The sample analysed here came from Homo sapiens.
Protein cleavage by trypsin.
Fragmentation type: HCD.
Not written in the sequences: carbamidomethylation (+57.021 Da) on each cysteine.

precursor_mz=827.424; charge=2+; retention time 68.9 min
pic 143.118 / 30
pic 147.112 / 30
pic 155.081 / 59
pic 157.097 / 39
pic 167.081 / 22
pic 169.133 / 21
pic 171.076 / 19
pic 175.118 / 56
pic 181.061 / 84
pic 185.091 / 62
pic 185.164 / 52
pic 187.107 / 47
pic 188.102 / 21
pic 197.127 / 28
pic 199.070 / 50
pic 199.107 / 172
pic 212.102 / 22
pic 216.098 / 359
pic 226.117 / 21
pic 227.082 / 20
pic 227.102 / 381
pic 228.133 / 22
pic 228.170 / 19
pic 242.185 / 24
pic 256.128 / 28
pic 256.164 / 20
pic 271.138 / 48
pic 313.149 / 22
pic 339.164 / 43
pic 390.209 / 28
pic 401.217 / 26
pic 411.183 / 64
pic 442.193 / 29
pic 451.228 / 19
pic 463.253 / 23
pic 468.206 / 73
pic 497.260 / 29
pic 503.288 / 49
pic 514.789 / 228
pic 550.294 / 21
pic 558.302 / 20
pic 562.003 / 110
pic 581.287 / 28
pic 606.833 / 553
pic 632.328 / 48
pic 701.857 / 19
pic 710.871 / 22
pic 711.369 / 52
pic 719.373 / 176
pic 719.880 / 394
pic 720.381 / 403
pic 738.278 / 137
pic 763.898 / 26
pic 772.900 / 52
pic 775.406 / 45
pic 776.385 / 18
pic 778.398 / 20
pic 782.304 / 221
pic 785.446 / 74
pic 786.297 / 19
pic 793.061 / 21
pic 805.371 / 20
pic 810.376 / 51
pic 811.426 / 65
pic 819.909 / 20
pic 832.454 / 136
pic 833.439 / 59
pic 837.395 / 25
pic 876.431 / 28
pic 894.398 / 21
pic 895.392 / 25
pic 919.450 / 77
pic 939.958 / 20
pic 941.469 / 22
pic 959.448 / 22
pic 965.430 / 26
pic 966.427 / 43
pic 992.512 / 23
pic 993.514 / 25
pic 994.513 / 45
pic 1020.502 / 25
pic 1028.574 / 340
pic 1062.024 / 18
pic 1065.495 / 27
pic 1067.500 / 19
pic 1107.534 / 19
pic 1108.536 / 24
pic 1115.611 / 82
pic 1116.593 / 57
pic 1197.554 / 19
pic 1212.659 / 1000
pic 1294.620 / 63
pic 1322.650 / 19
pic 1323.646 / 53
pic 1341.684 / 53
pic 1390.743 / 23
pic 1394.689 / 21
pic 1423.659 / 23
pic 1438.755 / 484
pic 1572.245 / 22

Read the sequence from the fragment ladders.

Taking the precursor at m/z 827.424 with its charge of 2+, we get a neutral mass of 1652.833 Da.

y fragments, read from the C-terminus, starting with one water and one proton (19.018):
y1 175.118: +156.100 = R
y3 390.209: +215.091 = a gap that fits N + T, or Q + S (order open)
y4 503.288: +113.079 = L/I
y5 632.328: +129.040 = a mass that would fit E
y6 719.373: +87.045 = S
y7 832.454: +113.081 = L/I
y9 1028.574: +196.120 = a gap that fits P + V (order open)
y10 1115.611: +87.037 = S
y11 1212.659: +97.048 = P
y12 1341.684: +129.025 = E
y13 1438.755: +97.071 = P
Interval from the last y ion to the full peptide (MH+): 215.09 = a gap that fits N + T, or Q + S (order open)

Start at 1.007 (a proton) and follow the b series from the N-terminus:
b2 216.098: +215.091 = a gap that fits N + T, or Q + S (order open)
b3 313.149: +97.051 = P
b4 442.193: +129.044 = E

Combined: <215.091>PEPS<196.120>LS<129.040>L<215.091>R. These steps give only the mass of each gap. I and L are not distinguished.

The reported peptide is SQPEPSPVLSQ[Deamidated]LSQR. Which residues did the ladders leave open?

215.091 Da is SQ, whose residues add up to 215.091.
196.120 Da is PV, whose residues add up to 196.121.
129.040 Da is Q[Deamidated], whose residues add up to 129.043.
215.091 Da is SQ, whose residues add up to 215.091.
Its calculated mass is 1652.837 Da, and the precursor gives 1652.833.

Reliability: firm, 99%
Fragment ions: 175.118 = y1; 390.209 = y3; 503.288 = y4; 632.328 = y5; 719.373 = y6; 832.454 = y7; 1028.574 = y9; 514.789 = y9++; 1115.611 = y10; 558.302 = y10++; 1212.659 = y11; 606.833 = y11++; 1341.684 = y12; 1438.755 = y13; 719.880 = y13++; 216.098 = b2; 313.149 = b3; 442.193 = b4; 710.871 = y13-H2O++; 711.369 = y13-NH3++; 775.406 = y14-NH3++; 199.070 = b2-NH3; 805.371 = b8-NH3; 188.102 = a2; 157.097 = PS-CO internal; 167.081 = PS-H2O internal; 169.133 = PV-CO internal; 185.091 = PS internal; 197.127 = PV internal; 199.107 = PE-CO internal; 226.117 = QP internal; 227.102 = PE internal; 720.381 = y13++ M+1